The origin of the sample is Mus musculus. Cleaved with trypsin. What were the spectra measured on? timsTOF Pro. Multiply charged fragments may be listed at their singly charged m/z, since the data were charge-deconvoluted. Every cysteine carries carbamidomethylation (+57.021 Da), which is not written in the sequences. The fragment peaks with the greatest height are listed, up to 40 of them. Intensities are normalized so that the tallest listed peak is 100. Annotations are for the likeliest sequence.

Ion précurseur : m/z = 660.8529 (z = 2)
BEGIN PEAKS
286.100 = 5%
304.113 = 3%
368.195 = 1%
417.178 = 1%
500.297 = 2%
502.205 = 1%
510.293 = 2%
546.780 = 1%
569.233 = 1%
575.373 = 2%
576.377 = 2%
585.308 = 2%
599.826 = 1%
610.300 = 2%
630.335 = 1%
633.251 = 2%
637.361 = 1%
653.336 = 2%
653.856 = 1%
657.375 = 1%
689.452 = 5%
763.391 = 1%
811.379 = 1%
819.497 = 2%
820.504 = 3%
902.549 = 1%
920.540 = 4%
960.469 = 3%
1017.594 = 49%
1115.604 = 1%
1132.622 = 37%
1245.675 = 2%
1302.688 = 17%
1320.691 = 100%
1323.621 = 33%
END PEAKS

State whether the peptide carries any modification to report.
Yes, the peptide bears hydroxyisobutyrylation on K8.

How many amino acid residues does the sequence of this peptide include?
Peptide length = 11 residues.

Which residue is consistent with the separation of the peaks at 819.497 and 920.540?
The spacing comes out at 101.043. That corresponds to threonine (T), residue mass 101.048.

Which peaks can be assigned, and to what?
575.37 -> y4 | 819.50 -> y6 | 920.54 -> y7 | 1017.59 -> y8 | 1132.62 -> y9 | 304.11 -> b3 | 633.25 -> b6 | 960.47 -> b8 | 500.30 -> y8-18^2 | 1115.60 -> y9-17 | 286.10 -> b3-18

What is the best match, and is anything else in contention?
STDPTMIK[+86.0368]TLK
Certainty: high

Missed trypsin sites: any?
No site was missed.